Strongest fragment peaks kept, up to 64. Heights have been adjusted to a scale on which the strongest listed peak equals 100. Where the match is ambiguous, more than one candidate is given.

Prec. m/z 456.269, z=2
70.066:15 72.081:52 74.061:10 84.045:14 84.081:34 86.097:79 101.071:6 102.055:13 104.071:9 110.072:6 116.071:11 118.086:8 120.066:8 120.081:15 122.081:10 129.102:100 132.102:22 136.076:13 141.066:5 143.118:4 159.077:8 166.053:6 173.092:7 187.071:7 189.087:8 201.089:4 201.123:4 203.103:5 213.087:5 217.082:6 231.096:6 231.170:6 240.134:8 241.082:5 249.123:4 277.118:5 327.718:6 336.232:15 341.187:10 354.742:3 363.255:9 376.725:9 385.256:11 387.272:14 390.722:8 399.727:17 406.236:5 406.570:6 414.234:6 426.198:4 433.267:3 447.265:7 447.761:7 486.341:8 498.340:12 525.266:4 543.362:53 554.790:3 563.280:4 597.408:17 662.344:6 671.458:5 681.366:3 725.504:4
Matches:
* (-17.03)-QEKGVRVL	secure, 99%
Mods: cyclisation to pyroglutamate on the N-terminus
Share of listed intensity explained: 49%
Neutral mass: 910.523 Da
Order taken from the database: Q1-E2
Explained peaks:
70.066 15 unknown
72.081 52 imm V
74.061 10 unknown
84.045 14 a1
84.081 34 imm K-NH3
86.097 79 imm L/I
101.071 6 imm Q
102.055 13 imm E
104.071 9 unknown
110.072 6 unknown
116.071 11 unknown
118.086 8 unknown
120.066 8 unknown
120.081 15 unknown
122.081 10 unknown
129.102 100 unknown
132.102 22 y1
136.076 13 unknown
141.066 5 unknown
143.118 4 unknown
159.077 8 unknown
166.053 6 unknown
173.092 7 unknown
187.071 7 unknown
189.087 8 unknown
201.089 4 unknown
201.123 4 unknown
203.103 5 unknown
213.087 5 a2
217.082 6 unknown
231.096 6 unknown
231.170 6 y2
240.134 8 unknown
241.082 5 b2
249.123 4 unknown
277.118 5 unknown
327.718 6 y6-NH3^2
336.232 15 y6^2
341.187 10 b6^2
354.742 3 unknown
363.255 9 unknown
376.725 9 unknown
385.256 11 unknown
387.272 14 y3
390.722 8 b7^2
399.727 17 unknown
406.236 5 unknown
406.570 6 unknown
414.234 6 int EKGV
426.198 4 b4
433.267 3 unknown
447.265 7 precursor-H2O^2
447.761 7 precursor-NH3^2
486.341 8 y4
498.340 12 unknown
525.266 4 b5
543.362 53 y5
554.790 3 unknown
563.280 4 unknown
597.408 17 unknown
662.344 6 unknown
671.458 5 y6
681.366 3 b6
725.504 4 unknown

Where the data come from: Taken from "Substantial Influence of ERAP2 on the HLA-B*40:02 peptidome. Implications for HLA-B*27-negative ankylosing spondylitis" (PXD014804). Sample organism: Homo sapiens. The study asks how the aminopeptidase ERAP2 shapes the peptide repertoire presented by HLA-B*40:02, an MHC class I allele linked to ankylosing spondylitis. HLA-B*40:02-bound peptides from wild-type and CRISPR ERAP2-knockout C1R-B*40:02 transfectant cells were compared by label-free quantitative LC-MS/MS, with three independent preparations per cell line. Sample conditions: strain: HMy2.C1R transfected with HLA-B*40:02; material: B lymphoblastoid cells; extract: HLA class I-bound peptides (W6/32 immunoaffinity, acid elution). The peptides were measured without protease digestion. Which instrument and fragmentation? Q Exactive and HCD.